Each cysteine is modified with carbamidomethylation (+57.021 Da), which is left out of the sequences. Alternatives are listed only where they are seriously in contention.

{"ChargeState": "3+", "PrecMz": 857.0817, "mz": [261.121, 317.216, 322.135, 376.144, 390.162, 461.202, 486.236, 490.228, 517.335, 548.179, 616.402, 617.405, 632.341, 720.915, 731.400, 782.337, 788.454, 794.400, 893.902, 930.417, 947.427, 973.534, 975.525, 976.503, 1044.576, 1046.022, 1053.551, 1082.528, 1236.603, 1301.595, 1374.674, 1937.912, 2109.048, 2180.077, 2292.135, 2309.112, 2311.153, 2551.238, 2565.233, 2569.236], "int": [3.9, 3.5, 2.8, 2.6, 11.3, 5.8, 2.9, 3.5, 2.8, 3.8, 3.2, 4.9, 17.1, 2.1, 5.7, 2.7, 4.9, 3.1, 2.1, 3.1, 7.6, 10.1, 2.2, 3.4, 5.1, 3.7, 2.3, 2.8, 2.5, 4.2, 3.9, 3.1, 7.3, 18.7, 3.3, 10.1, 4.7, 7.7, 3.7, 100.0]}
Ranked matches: {"PYEAGTYSLNVTYGGHQVPGSPFK": "fairly confident, 90%"}
Chemical formula: C118H169N29O36 | Calculated mass: 2568.2285 Da | Mass error: -2.0 ppm | Share of listed intensity explained: 69% | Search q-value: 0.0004 | Source protein: Filamin-A (FLNA, P21333) | Protein positions: 1416-1439 | Precursor neutral mass: 2568.223 Da
Peak annotations: 2569.24 is prec | 2180.08 is y21 | 632.34 is y6 | 390.16 is b3 | 2309.11 is y22 | 2109.05 is y20 | 461.20 is b4 | 731.40 is y7 | 1374.67 is y13 | 261.12 is b2 | 1046.02 is y20-H2O++ | 2292.14 is y22-NH3 | 1937.91 is b18 | 794.40 is y15++ | 486.24 is internal PGSPF | 782.34 is b7 | 1236.60 is y23++ | 1053.55 is y10

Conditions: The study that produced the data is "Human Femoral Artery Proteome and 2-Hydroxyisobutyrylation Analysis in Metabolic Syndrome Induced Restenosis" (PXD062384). Sampled organism(s): Homo sapiens. The digesting enzyme was trypsin. The mass spectrometer used for acquisition was timsTOF Pro. Where isotope peaks gave a fragment's charge, it was converted to its singly charged m/z.